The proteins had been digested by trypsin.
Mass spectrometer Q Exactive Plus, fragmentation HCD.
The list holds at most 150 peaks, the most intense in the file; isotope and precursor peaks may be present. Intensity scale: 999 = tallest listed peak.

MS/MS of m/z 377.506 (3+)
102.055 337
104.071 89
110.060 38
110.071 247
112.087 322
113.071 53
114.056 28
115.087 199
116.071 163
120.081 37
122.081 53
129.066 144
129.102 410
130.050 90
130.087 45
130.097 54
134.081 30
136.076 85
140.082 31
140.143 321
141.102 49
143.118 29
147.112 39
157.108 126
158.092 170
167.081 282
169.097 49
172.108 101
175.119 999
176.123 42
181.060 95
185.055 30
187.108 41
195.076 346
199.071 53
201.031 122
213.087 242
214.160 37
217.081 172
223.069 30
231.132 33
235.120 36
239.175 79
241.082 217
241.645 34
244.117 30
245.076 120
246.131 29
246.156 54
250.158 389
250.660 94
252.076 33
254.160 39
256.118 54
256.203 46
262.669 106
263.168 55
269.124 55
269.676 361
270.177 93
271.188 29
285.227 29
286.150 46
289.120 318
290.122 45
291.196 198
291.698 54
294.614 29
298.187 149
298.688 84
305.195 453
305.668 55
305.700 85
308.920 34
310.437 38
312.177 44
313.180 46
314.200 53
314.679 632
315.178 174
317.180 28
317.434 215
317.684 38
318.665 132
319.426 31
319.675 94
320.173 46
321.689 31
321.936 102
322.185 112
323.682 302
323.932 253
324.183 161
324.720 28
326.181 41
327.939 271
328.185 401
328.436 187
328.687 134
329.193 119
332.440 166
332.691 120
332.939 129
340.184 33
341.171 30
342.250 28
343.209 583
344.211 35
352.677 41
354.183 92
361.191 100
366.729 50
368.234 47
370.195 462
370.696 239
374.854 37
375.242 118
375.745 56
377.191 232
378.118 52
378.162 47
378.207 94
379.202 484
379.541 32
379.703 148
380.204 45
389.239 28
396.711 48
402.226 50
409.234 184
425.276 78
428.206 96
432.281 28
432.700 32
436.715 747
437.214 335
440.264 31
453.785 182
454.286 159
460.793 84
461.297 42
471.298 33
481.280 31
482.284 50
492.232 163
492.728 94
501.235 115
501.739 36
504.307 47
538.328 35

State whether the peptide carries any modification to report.
No, none to report.

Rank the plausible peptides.
EEDEERPAR (very high, 99%)

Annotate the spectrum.
ion	m/z
y1	175.12
y2	246.16
y3	343.21
y3^2+	172.11
y4^2+	250.16
y5^2+	314.68
y6^2+	379.20
y7^2+	436.72
y8^2+	501.24
y1-18	157.11
y1-17	158.09
y3-17	326.18
y4-17	482.28
y4-17^2+	241.65
y6-18^2+	370.20
y7-17^2+	428.21
y8-18^2+	492.23
b2-18	241.08
a1	102.06
immonium R-17	112.09
y1 M+1	176.12
y4^2+ M+1	250.66
y5^2+ M+1	315.18
y3 M+1	344.21
y6-18^2+ M+1	370.70
y6^2+ M+1	379.70
y6^2+ M+2	380.20
y7^2+ M+1	437.21
y8^2+ M+1	501.74